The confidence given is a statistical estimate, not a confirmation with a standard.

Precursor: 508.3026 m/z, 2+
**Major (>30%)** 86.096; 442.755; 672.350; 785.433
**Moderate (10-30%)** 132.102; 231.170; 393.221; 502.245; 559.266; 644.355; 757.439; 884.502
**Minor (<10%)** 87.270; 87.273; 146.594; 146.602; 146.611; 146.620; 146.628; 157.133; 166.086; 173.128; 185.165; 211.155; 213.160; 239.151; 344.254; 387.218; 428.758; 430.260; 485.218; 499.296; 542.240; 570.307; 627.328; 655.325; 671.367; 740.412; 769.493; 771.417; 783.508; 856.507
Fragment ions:
86.096  L/I immonium
132.102  y1
213.160  y2-H2O
231.170  y2
239.151  b2-NH3
344.254  y3
387.218  b3
393.221  b7²⁺
442.755  b8²⁺
485.218  b4-NH3
499.296  prec-H2O²⁺
502.245  b4
542.240  b5-NH3
559.266  b5
644.355  a6
655.325  b6-NH3
672.350  b6
757.439  a7
785.433  b7
856.507  a8
884.502  b8
First choice: RVMDGLLVI
Reliability: 99%
PTMs: none
Molecular formula: C45H82N12O12S
Precursor mass error: +1.0 ppm
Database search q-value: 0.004
Protein: Exosome complex component RRP45 (EXOSC9, Q06265)
Organism: Homo sapiens
Precursor neutral mass: 1014.591 Da
Order not fixed by the main ion series: R1-M3

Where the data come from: The sample was sourced from Homo sapiens. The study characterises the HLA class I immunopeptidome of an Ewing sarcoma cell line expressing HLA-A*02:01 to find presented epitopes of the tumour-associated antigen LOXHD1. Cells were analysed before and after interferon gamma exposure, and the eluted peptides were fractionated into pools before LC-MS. Conditions of this sample: run type: fraction series; strain: SK-N-MC expressing HLA-A*02:01; material: cells; health: Ewing sarcoma; treatment: interferon gamma; dose: 100 IU/mL; time: 24 h; extract: HLA class I peptides (bb7.2 immunoprecipitation); fraction: 2. The samples were not digested with a protease. Instrument: Orbitrap Fusion; fragmentation: HCD.